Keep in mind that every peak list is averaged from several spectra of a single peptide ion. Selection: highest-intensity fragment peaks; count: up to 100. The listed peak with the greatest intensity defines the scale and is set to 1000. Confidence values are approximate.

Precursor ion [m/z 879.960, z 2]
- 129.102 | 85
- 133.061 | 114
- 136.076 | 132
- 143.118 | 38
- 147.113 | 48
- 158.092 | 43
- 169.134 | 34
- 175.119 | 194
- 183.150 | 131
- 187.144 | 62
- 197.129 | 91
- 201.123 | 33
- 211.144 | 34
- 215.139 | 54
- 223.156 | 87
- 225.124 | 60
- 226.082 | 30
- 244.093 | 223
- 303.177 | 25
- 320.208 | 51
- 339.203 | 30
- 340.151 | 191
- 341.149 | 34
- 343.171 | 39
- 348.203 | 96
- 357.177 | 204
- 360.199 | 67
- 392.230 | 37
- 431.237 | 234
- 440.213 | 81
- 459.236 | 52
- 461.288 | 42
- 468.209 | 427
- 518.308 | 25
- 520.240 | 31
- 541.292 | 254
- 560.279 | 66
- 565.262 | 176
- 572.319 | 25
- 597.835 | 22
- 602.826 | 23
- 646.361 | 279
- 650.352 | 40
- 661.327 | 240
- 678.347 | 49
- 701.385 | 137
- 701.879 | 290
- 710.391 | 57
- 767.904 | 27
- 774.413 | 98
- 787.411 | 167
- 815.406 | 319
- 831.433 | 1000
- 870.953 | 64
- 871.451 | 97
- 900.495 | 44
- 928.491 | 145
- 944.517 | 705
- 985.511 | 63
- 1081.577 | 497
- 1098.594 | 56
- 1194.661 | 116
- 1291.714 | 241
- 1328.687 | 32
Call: Q[-17.0265]IDQPLHLGITEAGGAR (prob. 99%)
Formula: C76H123N23O25; Calculated mass: 1757.9060 Da; Explained intensity: 90%; Protein: 4-hydroxy-3-methylbut-2-en-1-yl diphosphate synthase (flavodoxin) (ispG, P62620); Position in protein: 198-214; Order not shown by the fragments: Q1-I2, G15-A16
What each peak is:
158.092	y1-NH3
175.119	y1
183.150	int PL-CO
187.144	int IT-CO
197.129	a2
211.144	int PL
215.139	int IT
225.124	b2
244.093	int DQ
303.177	y3
339.203	int QPL
340.151	b3
341.149	int DQP
343.171	y4-NH3
348.203	int PLH
357.177	int IDQ
360.199	y4
431.237	y5
440.213	a4
461.288	int PLHL
468.209	b4
518.308	int PLHLG
541.292	y11++
560.279	y6
565.262	b5
597.835	y12++
646.361	y13++
650.352	a6
661.327	y7
678.347	b6
701.385	y14-H2O++
701.879	y14-NH3++
710.391	y14++
767.904	y15++
774.413	y8
787.411	a7
815.406	b7
831.433	y9
870.953	parent-H2O++
871.451	parent-NH3++
900.495	a8
928.491	b8
944.517	y10
985.511	b9
1081.577	y11
1098.594	b10
1194.661	y12
1291.714	y13
1328.687	b12

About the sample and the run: The origin of the sample is Escherichia coli. Precursor fragmentation: HCD.